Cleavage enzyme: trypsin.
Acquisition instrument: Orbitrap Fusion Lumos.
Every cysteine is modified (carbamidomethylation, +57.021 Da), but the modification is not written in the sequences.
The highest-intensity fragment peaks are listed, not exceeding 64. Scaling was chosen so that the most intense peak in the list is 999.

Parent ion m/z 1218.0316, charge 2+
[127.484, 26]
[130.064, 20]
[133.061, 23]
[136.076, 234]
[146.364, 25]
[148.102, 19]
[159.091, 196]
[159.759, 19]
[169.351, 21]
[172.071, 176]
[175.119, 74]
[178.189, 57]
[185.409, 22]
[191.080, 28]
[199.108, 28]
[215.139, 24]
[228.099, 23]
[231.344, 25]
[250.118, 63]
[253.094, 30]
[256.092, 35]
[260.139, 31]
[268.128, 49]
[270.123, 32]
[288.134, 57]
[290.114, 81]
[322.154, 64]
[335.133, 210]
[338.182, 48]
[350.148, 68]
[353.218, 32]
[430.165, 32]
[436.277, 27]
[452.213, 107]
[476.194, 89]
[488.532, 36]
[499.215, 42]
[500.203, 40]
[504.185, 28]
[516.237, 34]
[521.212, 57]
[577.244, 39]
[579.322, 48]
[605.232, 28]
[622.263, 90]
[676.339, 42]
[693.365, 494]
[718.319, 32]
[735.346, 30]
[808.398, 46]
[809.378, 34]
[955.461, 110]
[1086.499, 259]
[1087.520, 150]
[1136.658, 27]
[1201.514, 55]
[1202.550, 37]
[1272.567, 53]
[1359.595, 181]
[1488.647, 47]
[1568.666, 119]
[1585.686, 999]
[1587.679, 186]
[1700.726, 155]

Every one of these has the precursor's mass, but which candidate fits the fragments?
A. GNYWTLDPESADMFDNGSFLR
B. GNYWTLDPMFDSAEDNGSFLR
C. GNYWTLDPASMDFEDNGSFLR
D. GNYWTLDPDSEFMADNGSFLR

A; GNYWTLDPESADMFDNGSFLR. Matched b and y ions: 17 for A, 12 for B, 12 for C and 12 for D.

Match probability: 99%
Matched peaks: 1585.686 y14+ | 693.365 y6+ | 1086.499 y9+ | 136.076 immonium Y | 335.133 b3+ | 159.091 immonium W | 1359.595 y12+ | 172.071 b2+ | 1700.726 y15+ | 1568.666 y14-NH3+ | 955.461 y8+ | 622.263 b5+ | 175.119 y1+ | 350.148 internal YW | 322.154 internal YW-CO | 521.212 b4+ | 288.134 internal WT | 1201.514 y10+ | 1272.567 y11+ | 579.322 y5+ | 1488.647 y13+ | 808.398 y7+ | 676.339 y6-NH3+ | 718.319 b6-NH3+ | 270.123 internal WT-H2O | 260.139 internal WT-CO | 735.346 b6+ | 504.185 b4-NH3+ | 605.232 b5-NH3+ | 215.139 internal TL